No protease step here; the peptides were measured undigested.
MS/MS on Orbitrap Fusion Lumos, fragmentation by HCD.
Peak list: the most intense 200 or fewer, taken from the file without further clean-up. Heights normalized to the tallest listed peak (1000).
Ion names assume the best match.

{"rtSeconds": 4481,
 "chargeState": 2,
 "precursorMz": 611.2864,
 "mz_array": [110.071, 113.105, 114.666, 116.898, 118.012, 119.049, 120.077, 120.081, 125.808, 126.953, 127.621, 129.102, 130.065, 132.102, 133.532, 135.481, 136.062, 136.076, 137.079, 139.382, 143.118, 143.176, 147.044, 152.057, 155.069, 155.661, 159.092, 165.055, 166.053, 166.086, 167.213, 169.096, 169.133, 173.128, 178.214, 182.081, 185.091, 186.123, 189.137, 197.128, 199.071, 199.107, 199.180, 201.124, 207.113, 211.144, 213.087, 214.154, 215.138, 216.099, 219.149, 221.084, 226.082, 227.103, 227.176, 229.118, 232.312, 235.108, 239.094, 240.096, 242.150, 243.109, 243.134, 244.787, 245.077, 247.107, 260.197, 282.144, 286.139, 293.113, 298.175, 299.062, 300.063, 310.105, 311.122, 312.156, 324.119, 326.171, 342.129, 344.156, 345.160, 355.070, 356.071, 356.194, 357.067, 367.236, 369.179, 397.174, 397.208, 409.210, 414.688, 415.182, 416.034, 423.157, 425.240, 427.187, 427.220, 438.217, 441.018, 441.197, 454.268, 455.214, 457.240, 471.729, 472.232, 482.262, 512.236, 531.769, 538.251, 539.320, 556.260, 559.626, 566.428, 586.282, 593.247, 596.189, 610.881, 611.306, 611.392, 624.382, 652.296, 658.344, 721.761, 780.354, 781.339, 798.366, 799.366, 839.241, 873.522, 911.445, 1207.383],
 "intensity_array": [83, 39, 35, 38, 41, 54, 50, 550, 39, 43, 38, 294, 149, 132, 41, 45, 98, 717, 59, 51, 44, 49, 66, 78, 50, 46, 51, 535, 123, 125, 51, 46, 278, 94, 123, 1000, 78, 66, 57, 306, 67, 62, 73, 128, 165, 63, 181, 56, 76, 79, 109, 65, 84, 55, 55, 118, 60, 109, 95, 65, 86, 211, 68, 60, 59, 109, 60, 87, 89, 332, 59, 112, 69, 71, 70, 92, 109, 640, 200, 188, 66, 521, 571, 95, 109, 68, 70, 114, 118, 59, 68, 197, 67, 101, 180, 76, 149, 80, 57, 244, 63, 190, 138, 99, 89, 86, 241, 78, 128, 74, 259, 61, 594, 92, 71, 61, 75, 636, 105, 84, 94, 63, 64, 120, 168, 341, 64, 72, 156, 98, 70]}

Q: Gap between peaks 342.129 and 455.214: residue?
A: Delta = 113.085; match: leucine or isoleucine (L/I) (residue mass 113.084).

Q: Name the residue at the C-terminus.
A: Tyrosine [Y].

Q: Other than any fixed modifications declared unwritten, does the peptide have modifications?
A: Yes, the peptide is modified: cyclisation to pyroglutamate on the N-terminus.

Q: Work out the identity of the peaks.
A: y1 182.081 | y2 311.122 | b2 213.087 | b3 342.129 | b4 455.214 | b5 556.260 | b7 798.366 | b8 911.445 | y2-H2O 293.113 | b3-H2O 324.119 | b5-H2O 538.251 | b6-H2O 652.296 | b7-H2O 780.354 | b7-NH3 781.339 | a2 185.091 | a4 427.220 | internal TNQ 344.156 | internal NQL 356.194 | internal LTNQ 457.240 | immonium Y 136.076 | immonium Y iso1 137.079 | internal TNQ iso1 345.160 | b7 iso1 799.366

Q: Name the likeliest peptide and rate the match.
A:
* (pyro)-QTELTNQLEY, very high

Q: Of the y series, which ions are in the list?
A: y1 and y2.

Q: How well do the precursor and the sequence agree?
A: By calculation the m/z is 611.2853, which means an error of +1.8 ppm.

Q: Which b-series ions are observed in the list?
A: b2, b3, b4, b5, b7 and b8.

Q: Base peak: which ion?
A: You are looking at y1 at m/z 182.081, which corresponds to the last residue (Y), charge 1+.